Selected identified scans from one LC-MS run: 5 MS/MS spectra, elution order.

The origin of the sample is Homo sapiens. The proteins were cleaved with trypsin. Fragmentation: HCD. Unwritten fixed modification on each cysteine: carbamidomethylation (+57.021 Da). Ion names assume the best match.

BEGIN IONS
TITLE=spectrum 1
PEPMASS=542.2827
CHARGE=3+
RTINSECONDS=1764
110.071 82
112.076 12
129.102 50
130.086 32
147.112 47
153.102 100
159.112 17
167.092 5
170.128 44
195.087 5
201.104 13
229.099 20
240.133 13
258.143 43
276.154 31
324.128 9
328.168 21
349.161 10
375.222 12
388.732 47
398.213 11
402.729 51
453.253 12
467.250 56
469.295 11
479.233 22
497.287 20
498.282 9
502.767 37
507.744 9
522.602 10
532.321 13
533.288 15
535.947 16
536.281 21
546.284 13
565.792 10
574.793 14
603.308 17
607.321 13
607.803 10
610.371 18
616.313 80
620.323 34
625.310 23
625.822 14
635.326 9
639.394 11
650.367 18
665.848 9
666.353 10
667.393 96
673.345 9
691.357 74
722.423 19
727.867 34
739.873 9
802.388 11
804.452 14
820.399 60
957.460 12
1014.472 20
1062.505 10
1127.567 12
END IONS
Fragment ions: 110.071 is imm H, 129.102 is y1-H2O, 130.086 is y1-NH3, 147.112 is y1, 167.092 is GH-CO internal, 195.087 is GH internal, 201.104 is PM-CO internal, 229.099 is PM internal, 258.143 is y2-H2O, 276.154 is y2, 324.128 is GHE internal, 328.168 is PMV internal, 375.222 is y3, 479.233 is y9^2, 507.744 is y10^2, 533.288 is y5, 536.281 is prec-H2O^3, 620.323 is y6, 650.367 is b6-H2O, 673.345 is y7-H2O, 691.357 is y7, 727.867 is y14^2, 739.873 is b14^2, 802.388 is y8-H2O, 820.399 is y8, 957.460 is y9, 1014.472 is y10, 1127.567 is y11
Best hit: (ac)-KPMVLGHEASGTVEK
How sure: almost certain

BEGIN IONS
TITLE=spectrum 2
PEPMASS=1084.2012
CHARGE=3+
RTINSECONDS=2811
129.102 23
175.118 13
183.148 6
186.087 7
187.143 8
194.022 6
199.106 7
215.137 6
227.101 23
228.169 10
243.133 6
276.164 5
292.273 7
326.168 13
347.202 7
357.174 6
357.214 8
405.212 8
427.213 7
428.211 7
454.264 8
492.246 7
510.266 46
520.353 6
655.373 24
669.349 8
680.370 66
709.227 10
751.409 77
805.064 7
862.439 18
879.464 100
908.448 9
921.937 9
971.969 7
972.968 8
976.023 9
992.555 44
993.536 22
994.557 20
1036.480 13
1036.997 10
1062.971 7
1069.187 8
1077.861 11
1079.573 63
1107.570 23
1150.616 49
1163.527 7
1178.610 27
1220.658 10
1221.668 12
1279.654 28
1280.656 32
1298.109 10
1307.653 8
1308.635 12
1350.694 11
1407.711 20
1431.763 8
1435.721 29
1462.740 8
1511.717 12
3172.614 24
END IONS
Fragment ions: 175.118 is y1, 186.087 is GQ internal, 187.143 is TI-CO internal, 199.106 is PE-CO internal, 215.137 is TI internal, 227.101 is PE internal, 243.133 is a2, 276.164 is y2, 326.168 is PEV internal, 347.202 is y3, 405.212 is AGIY internal, 427.213 is PEVT internal, 428.211 is EGQL internal, 454.264 is KPEV internal, 492.246 is y4-H2O, 510.266 is y4, 680.370 is y6, 751.409 is y7, 862.439 is y8-NH3, 879.464 is y8, 992.555 is y9, 1079.573 is y10, 1150.616 is y11, 1279.654 is y12, 1280.656 is y12 13C, 1350.694 is y13, 1407.711 is y14, 1435.721 is b13-H2O
Best hit: (ac)-VEGQLGCKPEVTIECTGAEASIQAGIYATR
How sure: highly likely

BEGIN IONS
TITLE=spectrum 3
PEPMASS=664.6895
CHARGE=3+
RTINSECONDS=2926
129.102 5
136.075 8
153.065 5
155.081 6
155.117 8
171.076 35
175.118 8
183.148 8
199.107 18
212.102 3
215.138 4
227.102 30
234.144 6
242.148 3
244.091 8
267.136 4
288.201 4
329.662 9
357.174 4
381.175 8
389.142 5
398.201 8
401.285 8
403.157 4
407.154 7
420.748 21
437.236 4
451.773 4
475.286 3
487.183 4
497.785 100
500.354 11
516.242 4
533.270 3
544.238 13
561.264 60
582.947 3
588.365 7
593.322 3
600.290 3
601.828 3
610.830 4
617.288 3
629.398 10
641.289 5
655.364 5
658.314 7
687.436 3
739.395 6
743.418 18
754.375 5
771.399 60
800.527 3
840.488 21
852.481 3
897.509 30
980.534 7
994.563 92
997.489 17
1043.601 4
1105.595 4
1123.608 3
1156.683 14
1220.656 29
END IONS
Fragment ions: 136.075 is imm Y, 155.081 is PG internal, 175.118 is y1, 199.107 is PE-CO internal, 212.102 is PN internal, 227.102 is PE internal, 244.091 is EN internal, 267.136 is b2-H2O, 288.201 is y2, 381.175 is b3-H2O, 389.142 is ENY-H2O internal, 401.285 is y3, 407.154 is ENY internal, 420.748 is y7^2, 437.236 is PIPE internal, 497.785 is y9^2, 500.354 is y4, 544.238 is b4-H2O, 601.828 is y11-H2O^2, 610.830 is y11^2, 629.398 is y5, 641.289 is b5-H2O, 754.375 is b6-H2O, 840.488 is y7, 897.509 is y8, 994.563 is y9, 1105.595 is y10-H2O, 1123.608 is y10, 1220.656 is y11
Best hit: (ac)-LENYPIPEPGPNEVLLR
How sure: highly likely

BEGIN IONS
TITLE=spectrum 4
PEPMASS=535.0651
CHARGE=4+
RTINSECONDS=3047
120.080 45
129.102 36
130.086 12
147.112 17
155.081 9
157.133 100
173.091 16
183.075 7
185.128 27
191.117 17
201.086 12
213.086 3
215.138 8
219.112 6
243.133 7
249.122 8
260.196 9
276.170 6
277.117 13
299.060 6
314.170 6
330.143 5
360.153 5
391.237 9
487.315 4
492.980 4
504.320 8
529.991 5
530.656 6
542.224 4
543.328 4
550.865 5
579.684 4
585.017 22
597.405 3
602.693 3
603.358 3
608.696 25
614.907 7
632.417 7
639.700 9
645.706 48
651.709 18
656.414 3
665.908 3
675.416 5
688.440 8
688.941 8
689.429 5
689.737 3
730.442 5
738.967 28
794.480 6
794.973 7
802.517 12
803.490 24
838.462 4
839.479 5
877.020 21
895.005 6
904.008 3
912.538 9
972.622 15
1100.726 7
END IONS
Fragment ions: 120.080 is imm F, 129.102 is y1-H2O, 130.086 is y1-NH3, 147.112 is y1, 157.133 is a2, 173.091 is EA-CO internal, 183.075 is EA-H2O internal, 185.128 is b2, 191.117 is AF-CO internal, 201.086 is EA internal, 215.138 is LE-CO internal, 219.112 is AF internal, 243.133 is LE internal, 249.122 is TF internal, 260.196 is y2, 276.170 is FK internal, 277.117 is FE internal, 314.170 is b3, 391.237 is y3, 492.980 is y13^3, 504.320 is y4, 550.865 is y10^2, 585.017 is y15^3, 608.696 is y16^3, 614.907 is y11^2, 632.417 is y5, 651.709 is y17^3, 688.440 is y12^2, 688.941 is y12^2 13C, 738.967 is y13^2, 794.480 is y14-H2O^2, 794.973 is y14-NH3^2, 802.517 is y7, 803.490 is y14^2, 877.020 is y15^2, 912.538 is y16^2, 972.622 is y9, 1100.726 is y10
Best hit: ALEAFETFKKGLGLKIMLK
How sure: almost certain

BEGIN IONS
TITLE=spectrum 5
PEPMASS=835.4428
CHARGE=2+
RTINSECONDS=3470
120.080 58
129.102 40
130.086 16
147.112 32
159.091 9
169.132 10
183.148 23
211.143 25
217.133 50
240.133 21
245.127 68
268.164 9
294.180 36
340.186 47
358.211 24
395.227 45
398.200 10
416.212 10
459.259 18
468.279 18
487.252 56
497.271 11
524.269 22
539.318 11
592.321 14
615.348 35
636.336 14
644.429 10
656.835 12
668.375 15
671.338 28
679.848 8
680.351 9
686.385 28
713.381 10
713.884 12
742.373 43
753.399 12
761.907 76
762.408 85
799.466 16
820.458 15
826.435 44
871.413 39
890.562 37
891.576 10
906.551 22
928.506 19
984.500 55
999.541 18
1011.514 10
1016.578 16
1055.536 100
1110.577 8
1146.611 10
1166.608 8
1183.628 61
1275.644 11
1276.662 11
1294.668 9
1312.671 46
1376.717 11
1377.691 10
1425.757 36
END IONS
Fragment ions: 120.080 is imm F, 129.102 is y1-H2O, 130.086 is y1-NH3, 147.112 is y1, 183.148 is PL-CO internal, 211.143 is PL internal, 217.133 is a2, 245.127 is b2, 294.180 is y2, 340.186 is PLE internal, 358.211 is b3, 395.227 is y3, 459.259 is a4, 468.279 is PLEK internal, 487.252 is b4, 524.269 is y4, 539.318 is PLEKA internal, 592.321 is y10^2, 615.348 is b5, 656.835 is y11^2, 668.375 is b6-H2O, 671.338 is y5, 679.848 is b12-H2O^2, 680.351 is b12-H2O^2 13C, 686.385 is b6, 713.381 is y12^2, 713.884 is y12^2 13C, 742.373 is y6, 753.399 is y13-NH3^2, 761.907 is y13^2, 762.408 is y13^2 13C, 799.466 is b7, 826.435 is prec-H2O^2, 871.413 is y7, 928.506 is b8, 984.500 is y8, 999.541 is b9, 1055.536 is y9, 1146.611 is b10, 1166.608 is y10-NH3, 1183.628 is y10, 1275.644 is b11, 1294.668 is y11-H2O, 1312.671 is y11, 1425.757 is y12
Best hit: FPLEKALEAFETFK
How sure: almost certain